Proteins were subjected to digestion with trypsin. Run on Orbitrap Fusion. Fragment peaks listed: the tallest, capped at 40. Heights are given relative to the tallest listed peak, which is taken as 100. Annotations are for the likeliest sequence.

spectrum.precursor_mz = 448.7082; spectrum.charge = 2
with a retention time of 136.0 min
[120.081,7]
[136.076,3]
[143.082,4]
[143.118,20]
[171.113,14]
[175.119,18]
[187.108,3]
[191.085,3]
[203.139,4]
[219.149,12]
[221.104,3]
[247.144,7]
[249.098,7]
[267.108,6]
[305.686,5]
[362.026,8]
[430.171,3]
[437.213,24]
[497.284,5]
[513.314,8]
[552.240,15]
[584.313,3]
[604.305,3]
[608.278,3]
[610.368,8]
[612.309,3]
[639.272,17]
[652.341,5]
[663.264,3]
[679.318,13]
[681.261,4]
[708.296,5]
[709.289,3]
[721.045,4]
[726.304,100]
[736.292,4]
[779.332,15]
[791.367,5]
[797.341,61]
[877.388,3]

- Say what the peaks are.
  120.081 → immonium F
143.118 → a2+
171.113 → b2+
175.119 → y1+
437.213 → y3+
552.240 → y4+
639.272 → y5+
708.296 → y6-H2O+
726.304 → y6+
779.332 → y7-H2O+
797.341 → y7+

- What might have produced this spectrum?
  VASSDFDR
Posterior probability: 99%

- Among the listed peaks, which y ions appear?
  y1, y3, y4, y5, y6 and y7.

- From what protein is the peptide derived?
  Pyruvate dehydrogenase E1 component (aceE, A0A2X0VBZ0), residues 824 to 831; the same sequence is also encoded elsewhere (other genes: 1).

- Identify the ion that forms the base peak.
  Ion y6+ is the peak at m/z 726.304: the last 6 residues (SSDFDR), charge 1+.